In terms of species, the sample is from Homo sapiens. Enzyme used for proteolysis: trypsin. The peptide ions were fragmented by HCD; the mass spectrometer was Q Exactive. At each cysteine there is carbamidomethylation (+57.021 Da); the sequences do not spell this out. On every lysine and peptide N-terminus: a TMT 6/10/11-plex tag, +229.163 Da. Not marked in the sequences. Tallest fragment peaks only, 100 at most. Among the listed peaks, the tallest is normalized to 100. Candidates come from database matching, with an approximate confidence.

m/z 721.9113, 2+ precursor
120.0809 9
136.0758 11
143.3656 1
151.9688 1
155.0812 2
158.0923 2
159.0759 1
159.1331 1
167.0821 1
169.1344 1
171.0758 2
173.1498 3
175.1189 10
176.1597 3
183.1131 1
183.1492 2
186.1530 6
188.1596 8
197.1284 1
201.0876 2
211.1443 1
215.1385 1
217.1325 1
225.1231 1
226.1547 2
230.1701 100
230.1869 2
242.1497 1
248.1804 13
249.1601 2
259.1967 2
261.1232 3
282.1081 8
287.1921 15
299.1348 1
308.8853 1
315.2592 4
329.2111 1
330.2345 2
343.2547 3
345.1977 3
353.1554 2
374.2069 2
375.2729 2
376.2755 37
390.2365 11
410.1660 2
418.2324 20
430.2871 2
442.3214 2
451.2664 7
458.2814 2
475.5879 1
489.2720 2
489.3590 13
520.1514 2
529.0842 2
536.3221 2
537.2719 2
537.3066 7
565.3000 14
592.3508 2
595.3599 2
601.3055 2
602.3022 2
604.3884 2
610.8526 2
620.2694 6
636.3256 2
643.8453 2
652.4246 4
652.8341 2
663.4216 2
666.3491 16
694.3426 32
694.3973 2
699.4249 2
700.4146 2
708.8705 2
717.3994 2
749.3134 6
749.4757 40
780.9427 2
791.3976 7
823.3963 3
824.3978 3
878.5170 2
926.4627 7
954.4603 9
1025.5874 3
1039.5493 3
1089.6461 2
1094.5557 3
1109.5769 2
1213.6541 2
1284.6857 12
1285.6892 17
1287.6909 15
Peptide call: GMFEPYLK
Chance of being right: 99%
Theoretical neutral mass: 1441.8045 Da
Error: +2.5 ppm
Explained intensity: 60%
Cleavages seen: 7 of 7
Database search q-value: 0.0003
Precursor neutral mass: 1441.808 Da
Order taken from the database: none
Peak assignments: 120.08 immonium F, 136.08 immonium Y, 230.17 cleaved tag, 259.20 a(1), 287.19 b(1), 374.21 internal PYL, 376.28 y(1), 390.24 a(2), 418.23 b(2), 489.36 y(2), 537.31 a(3), 565.30 b(3), 652.42 y(3), 666.35 a(4), 694.34 b(4), 749.48 y(4), 791.40 b(5), 878.52 y(5), 926.46 a(6), 954.46 b(6), 1025.59 y(6)